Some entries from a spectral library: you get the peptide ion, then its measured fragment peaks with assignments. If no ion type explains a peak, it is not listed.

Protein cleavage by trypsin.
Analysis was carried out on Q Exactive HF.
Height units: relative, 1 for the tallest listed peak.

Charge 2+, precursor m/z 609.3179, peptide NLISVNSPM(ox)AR
mz[104.053]=0.109 (M immonium)
mz[112.086]=0.087 (R-NH3 immonium)
mz[158.092]=0.085 (y1-NH3)
mz[175.118]=0.694 (y1)
mz[200.139]=1.000 (a2)
mz[228.134]=0.615 (b2)
mz[341.217]=0.314 (b3)
mz[577.272]=0.077 (y5)
mz[600.307]=0.107 (prec-H2O 2+)
mz[627.320]=0.160 (y6-CH4SO)
mz[691.317]=0.212 (y6)
mz[790.383]=0.104 (y7)
mz[813.418]=0.788 (y8-CH4SO)
mz[877.418]=0.436 (y8)
mz[926.504]=0.237 (y9-CH4SO)
mz[990.499]=0.130 (y9)
Posterior probability: 99%

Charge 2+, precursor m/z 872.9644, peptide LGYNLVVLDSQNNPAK
mz[101.071]=0.047 (Q immonium)
mz[129.102]=0.168 (y1-H2O)
mz[130.086]=0.075 (y1-NH3)
mz[136.075]=0.506 (Y immonium)
mz[147.112]=0.138 (y1)
mz[169.097]=0.048 (int(PA))
mz[171.112]=0.064 (b2)
mz[185.164]=0.084 (int(LV-CO))
mz[200.138]=0.112 (y2-H2O)
mz[213.159]=0.140 (int(LV))
mz[218.149]=0.063 (y2)
mz[221.091]=0.066 (int(GY))
mz[228.133]=0.192 (int(NL))
mz[278.112]=0.230 (int(YN))
mz[283.140]=0.063 (int(NPA))
mz[315.201]=0.214 (y3)
mz[327.201]=0.120 (int(NLV))
mz[334.172]=0.086 (b3)
mz[335.135]=0.200 (int(GYN))
mz[391.193]=0.079 (int(YNL))
mz[420.222]=0.109 (a4)
mz[429.243]=0.101 (y4)
mz[431.191]=0.096 (b4-NH3)
mz[448.218]=0.376 (b4)
mz[526.258]=0.046 (y5-NH3)
mz[533.309]=0.154 (a5)
mz[543.285]=0.113 (y5)
mz[544.275]=0.164 (b5-NH3)
mz[561.301]=0.173 (b5)
mz[632.373]=0.076 (a6)
mz[660.370]=0.126 (b6)
mz[758.378]=0.334 (y7)
mz[856.370]=0.041 (y8-NH3)
mz[986.484]=0.558 (y9)
mz[1085.555]=1.000 (y10)
mz[1184.624]=0.524 (y11)
mz[1185.611]=0.198 (b11-NH3)
mz[1297.699]=0.135 (y12)
mz[1411.749]=0.042 (y13)
Posterior probability: 99%